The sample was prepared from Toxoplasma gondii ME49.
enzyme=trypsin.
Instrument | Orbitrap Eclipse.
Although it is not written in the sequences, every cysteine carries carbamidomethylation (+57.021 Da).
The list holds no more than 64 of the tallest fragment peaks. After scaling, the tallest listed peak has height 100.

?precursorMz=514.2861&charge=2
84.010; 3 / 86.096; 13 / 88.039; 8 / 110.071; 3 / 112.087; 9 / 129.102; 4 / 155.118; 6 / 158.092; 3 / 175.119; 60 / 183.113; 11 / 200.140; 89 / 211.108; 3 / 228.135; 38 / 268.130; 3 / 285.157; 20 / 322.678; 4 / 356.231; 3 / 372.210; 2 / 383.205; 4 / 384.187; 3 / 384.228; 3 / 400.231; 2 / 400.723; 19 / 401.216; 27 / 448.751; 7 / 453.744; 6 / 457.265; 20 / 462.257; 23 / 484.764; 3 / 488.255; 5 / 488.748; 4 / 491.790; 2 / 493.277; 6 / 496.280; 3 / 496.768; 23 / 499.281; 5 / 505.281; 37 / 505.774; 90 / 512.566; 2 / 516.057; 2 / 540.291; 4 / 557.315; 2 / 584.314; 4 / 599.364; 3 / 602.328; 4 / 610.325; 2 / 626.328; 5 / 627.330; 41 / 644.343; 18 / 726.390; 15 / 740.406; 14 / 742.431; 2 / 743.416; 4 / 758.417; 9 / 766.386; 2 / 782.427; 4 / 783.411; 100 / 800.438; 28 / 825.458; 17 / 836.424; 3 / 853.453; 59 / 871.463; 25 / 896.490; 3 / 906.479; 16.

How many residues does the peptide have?
Peptide length = 9 residues.

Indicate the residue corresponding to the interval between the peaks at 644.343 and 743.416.
The peaks are 99.073 apart, matching valine (V) with residue mass 99.068.

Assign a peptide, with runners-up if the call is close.
NLGVSRPER
P(correct): 99%

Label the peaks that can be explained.
175.119 y(1) +R | 401.216 y(3) +PE | 557.315 y(4) +R | 644.343 y(5) +S | 322.678 y(5)++ | 743.416 y(6) +V | 372.210 y(6)++ | 800.438 y(7) +G | 400.723 y(7)++ | 457.265 y(8)++ +L | 228.135 b(2) +NL | 285.157 b(3) +G | 384.228 b(4) +V | 853.453 b(8) | 158.092 y(1)-NH3 | 383.205 y(3)-H2O | 384.187 y(3)-NH3 | 540.291 y(4)-NH3 | 726.390 y(6)-NH3 | 782.427 y(7)-H2O | 783.411 y(7)-NH3 | 896.490 y(8)-NH3 | 448.751 y(8)-NH3++ | 211.108 b(2)-NH3 | 268.130 b(3)-NH3 | 836.424 b(8)-NH3 | 200.140 a(2) | 356.231 a(4) | 825.458 a(8) | 505.281 precursor-H2O++ | 505.774 precursor-NH3++ | 400.231 int GVSR | 86.096 imm L/I | 112.087 imm R-NH3

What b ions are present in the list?
b2, b3, b4 and b8.

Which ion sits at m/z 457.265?
The peak at m/z 457.265 belongs to y(8)++, i.e. the last 8 residues (LGVSRPER), charge 2+.

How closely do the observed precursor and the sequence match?
theoretical_mz=514.2858; error=+0.6 ppm.

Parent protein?
Rhoptry metalloprotease toxolysin TLN1 (TLN1, S8G9G0), residues 423 to 431.